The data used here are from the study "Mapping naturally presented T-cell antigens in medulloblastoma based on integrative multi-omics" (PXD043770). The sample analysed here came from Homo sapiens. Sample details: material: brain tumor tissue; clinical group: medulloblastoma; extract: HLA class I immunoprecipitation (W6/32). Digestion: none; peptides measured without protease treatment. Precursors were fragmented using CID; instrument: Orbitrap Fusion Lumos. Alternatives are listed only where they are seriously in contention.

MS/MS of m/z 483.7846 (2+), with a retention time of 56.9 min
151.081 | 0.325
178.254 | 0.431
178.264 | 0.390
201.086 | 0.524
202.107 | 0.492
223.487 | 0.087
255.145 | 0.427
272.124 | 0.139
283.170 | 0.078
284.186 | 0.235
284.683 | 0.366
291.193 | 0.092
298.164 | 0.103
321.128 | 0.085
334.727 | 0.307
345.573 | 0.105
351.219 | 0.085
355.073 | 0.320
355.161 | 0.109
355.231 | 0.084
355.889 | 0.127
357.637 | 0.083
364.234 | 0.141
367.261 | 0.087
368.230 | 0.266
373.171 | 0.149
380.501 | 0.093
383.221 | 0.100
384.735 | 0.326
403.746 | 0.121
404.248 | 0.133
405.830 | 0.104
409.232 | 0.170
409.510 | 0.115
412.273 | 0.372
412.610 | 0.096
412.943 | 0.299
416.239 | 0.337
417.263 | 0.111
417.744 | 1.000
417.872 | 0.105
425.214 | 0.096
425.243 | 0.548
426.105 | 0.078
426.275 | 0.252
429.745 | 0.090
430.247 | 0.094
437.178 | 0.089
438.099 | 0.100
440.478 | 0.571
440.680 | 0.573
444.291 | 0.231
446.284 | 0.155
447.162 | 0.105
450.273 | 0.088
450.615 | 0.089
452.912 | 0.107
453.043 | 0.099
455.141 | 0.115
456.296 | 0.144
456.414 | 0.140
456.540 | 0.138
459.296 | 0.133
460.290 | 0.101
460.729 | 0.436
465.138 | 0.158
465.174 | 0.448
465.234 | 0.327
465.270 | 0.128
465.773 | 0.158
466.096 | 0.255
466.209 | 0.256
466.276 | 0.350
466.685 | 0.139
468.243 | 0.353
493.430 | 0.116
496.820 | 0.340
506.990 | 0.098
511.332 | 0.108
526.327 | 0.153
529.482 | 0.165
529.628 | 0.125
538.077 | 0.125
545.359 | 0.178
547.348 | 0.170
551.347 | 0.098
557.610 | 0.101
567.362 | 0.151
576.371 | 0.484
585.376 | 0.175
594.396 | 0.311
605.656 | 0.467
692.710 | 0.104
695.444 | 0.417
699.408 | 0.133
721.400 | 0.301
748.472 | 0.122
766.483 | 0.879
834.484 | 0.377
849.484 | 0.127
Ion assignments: y2 +HV at 255.145, y3 +L at 368.230, y5 +II at 594.396, y6 +T at 695.444, y7 +A at 766.483, b2 +AE at 201.086, b3 +A at 272.124, b4 +T at 373.171, b8 at 849.484, b8++ at 425.243, y7-H2O at 748.472, b4-H2O at 355.161, b5-H2O at 468.243, b8-H2O++ at 416.239, internal ILH at 364.234
Candidate: AEATIILHV, probability 99%
PTMs: none
Error: +0.1 ppm
Backbone bonds with an ion: 6 of 8
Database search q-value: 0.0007
Protein: Basement membrane-specific heparan sulfate proteoglycan core protein (HSPG2, P98160)
Species: Homo sapiens
Precursor neutral mass: 965.555 Da
Order not shown by the fragments: A1-E2